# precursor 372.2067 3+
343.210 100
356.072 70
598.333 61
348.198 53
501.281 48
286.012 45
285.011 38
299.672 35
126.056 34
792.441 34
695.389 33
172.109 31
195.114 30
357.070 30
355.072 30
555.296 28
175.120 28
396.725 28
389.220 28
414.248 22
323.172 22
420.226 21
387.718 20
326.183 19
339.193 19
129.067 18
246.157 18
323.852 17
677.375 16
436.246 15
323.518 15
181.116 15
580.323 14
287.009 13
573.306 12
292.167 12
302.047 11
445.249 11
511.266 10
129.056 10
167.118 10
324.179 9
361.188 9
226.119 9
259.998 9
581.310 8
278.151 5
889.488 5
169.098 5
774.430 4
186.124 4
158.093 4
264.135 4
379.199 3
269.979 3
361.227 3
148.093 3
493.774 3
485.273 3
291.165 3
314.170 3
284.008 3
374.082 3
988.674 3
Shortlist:
- GAPPPPPSAPAR - 0.99
Molecular formula: C50H79N15O14
Error: +4.6 ppm
Matched intensity: 65%
Protein: BLOC-1-related complex subunit 6 (BORCS6, Q96GS4)
Observed mass: 1113.598 Da
Residues whose order the peaks leave open: G1-A2
Annotated peaks: 343.210 -> y3, 598.333 -> y6, 348.198 -> y7++, 501.281 -> y5, 299.672 -> y6++, 792.441 -> y8, 695.389 -> y7, 172.109 -> y3++, 195.114 -> internal PP, 175.120 -> y1, 396.725 -> y8++, 389.220 -> internal PPPP, 414.248 -> y4, 323.172 -> b4, 420.226 -> b5, 387.718 -> y8-H2O++, 326.183 -> y3-NH3, 339.193 -> y7-H2O++, 129.067 -> b2, 246.157 -> y2, 677.375 -> y7-H2O, 436.246 -> y9-H2O++, 580.323 -> y6-H2O, 573.306 -> internal PPPPPS, 292.167 -> internal PPP, 445.249 -> y9++, 167.118 -> internal PP-CO, 226.119 -> b3, 581.310 -> y6-NH3, 889.488 -> y9, 169.098 -> internal AP, 774.430 -> y8-H2O, 158.093 -> y1-NH3, 379.199 -> internal PPPS, 493.774 -> y10++

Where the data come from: The biological material was derived from Homo sapiens. The fragments were produced by HCD.